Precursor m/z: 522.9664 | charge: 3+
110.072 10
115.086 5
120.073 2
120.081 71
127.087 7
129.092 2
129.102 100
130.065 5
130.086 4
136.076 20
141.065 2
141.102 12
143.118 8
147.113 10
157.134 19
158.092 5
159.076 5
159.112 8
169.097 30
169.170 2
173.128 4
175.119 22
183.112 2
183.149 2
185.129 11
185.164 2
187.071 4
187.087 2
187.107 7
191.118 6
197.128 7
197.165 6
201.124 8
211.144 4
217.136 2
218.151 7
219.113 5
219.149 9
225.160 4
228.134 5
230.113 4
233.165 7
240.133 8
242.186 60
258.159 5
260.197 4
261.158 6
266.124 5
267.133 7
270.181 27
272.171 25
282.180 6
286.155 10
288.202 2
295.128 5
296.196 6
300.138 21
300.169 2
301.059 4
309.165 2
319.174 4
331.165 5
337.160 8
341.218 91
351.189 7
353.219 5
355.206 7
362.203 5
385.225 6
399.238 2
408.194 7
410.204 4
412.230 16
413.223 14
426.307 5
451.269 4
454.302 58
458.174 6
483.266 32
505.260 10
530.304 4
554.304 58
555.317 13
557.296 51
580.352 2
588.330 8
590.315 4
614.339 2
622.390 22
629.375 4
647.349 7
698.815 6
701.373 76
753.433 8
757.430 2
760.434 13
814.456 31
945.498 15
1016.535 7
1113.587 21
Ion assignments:
147.113,y1 +K
218.151,y2 +A
355.206,y3 +H
412.230,y4 +G
483.266,y5 +A
554.304,y6 +A
701.373,y7 +F
351.189,y7^2+
814.456,y8 +L
945.498,y9 +M
1016.535,y10 +A
1113.587,y11 +P
557.296,y11^2+
270.181,b2 +(+57.02)-VL
341.218,b3 +A
454.302,b4 +I
622.390,b6 +PA
753.433,b7 +M
130.086,y1-17
201.124,y2-17
129.102,a1
242.186,a2
426.307,a4
141.102,int. PA-28
157.134,int. LA-28
169.097,int. PA
183.149,int. IP-28
185.129,int. LA
191.118,int. FA-28
211.144,int. IP
219.113,int. FA
233.165,int. LF-28
261.158,int. LF
266.124,int. AGH
282.180,int. AIP
300.138,int. PAM
337.160,int. AAGH
353.219,int. AIPA
413.223,int. IPAM
110.072,imm. H
120.081,imm. F
Top candidate: (+57.02)-VLAIPAMLFAAGHAK (moderate, 75%)

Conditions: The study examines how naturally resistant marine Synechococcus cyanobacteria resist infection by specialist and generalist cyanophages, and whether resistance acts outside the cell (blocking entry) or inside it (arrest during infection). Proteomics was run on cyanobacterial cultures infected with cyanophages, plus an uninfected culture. Conditions of this sample: organism: Synechococcus; treatment: cyanophage infection. Enzyme: trypsin. Acquired on Q Exactive with HCD.